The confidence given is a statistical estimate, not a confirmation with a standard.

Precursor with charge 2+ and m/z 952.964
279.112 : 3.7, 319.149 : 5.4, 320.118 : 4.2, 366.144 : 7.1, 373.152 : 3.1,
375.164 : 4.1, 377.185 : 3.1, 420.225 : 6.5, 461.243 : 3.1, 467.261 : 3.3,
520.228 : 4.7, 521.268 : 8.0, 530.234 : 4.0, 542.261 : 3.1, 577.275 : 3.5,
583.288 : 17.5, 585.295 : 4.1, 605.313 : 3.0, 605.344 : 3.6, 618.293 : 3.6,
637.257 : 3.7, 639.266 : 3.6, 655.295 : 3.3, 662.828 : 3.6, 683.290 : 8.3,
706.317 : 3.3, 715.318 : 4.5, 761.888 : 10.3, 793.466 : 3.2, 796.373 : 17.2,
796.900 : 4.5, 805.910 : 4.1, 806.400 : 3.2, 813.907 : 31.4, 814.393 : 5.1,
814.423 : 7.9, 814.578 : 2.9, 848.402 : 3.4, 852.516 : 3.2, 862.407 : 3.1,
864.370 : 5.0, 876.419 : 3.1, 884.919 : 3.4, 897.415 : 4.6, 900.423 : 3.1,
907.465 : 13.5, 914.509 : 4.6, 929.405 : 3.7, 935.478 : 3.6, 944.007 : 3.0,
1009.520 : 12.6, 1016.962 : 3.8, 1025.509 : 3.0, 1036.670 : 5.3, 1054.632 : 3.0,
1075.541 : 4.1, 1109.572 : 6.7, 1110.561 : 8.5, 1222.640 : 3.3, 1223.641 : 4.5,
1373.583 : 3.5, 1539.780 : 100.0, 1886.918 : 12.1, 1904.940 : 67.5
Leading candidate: FMSPGYLTTGPGIYWSK (very strong)
Chemical formula: C91H129N19O24S | Explained intensity: 47% | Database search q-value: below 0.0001 | Observed mass: 1903.913 Da | Stretches of unproven order: F1-M2, P4-G5, G10-I13, W15-K17
Fragment assignments: {"279.112": "b2", "366.144": "b3", "373.152": "internal MSPG", "420.225": "y3", "520.228": "b5", "583.288": "y4", "683.290": "b6", "761.888": "y14-NH3^2", "796.373": "b7", "813.907": "y15^2", "897.415": "b8", "907.465": "y8", "1109.572": "y10", "1222.640": "y11", "1223.641": "y11 iso1", "1539.780": "y14"}

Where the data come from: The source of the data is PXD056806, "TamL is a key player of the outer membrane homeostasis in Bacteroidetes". The biological source of the sample is Flavobacterium johnsoniae. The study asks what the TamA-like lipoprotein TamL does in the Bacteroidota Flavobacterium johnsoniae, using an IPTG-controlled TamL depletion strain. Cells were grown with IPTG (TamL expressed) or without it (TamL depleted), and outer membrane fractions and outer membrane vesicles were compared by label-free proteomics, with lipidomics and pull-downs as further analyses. Conditions of this sample: medium: CYE medium. Protease used: trypsin. The instrument was timsTOF Pro.